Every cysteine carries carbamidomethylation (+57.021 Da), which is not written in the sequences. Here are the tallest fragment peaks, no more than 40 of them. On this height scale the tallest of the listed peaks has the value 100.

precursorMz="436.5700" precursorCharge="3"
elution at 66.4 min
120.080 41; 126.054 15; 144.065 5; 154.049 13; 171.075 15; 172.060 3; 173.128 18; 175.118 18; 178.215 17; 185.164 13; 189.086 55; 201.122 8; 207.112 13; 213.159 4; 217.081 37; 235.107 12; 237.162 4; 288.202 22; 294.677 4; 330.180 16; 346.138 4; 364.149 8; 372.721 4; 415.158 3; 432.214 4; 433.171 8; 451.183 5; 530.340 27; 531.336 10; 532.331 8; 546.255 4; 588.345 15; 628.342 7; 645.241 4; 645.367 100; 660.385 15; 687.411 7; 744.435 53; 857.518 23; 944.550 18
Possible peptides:
#1 SEFSLVDK(gg)LR, high, 99%
Modified residues: a diglycine remnant of ubiquitin on K8; Chemical formula: C57H94N16O19; Calculated mass: 1306.6881 Da; Matched intensity: 76%; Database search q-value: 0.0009
Peak identities:
- 120.080: immonium F
- 173.128: internal SL-CO
- 175.118: y1
- 185.164: internal LV-CO
- 189.086: a2
- 201.122: internal SL
- 207.112: internal FS-CO
- 213.159: internal LV
- 217.081: b2
- 235.107: internal FS
- 288.202: y2
- 346.138: b3-H2O
- 364.149: b3
- 372.721: y5^2+
- 433.171: b4-H2O
- 451.183: b4
- 530.340: y3
- 546.255: b5-H2O
- 628.342: y4-NH3
- 645.367: y4
- 744.435: y5
- 857.518: y6
- 944.550: y7

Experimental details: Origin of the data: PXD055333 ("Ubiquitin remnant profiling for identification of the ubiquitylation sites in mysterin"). The biological material was derived from Homo sapiens. Recorded for this sample: strain: HEK293T; material: cells; genotype: mysterin RZ finger mutant (H4509A) overexpression; extract: K-ε-GG ubiquitin remnant peptide enrichment. Proteins were digested with trypsin. Recorded with HCD fragmentation (instrument: Orbitrap Fusion Lumos).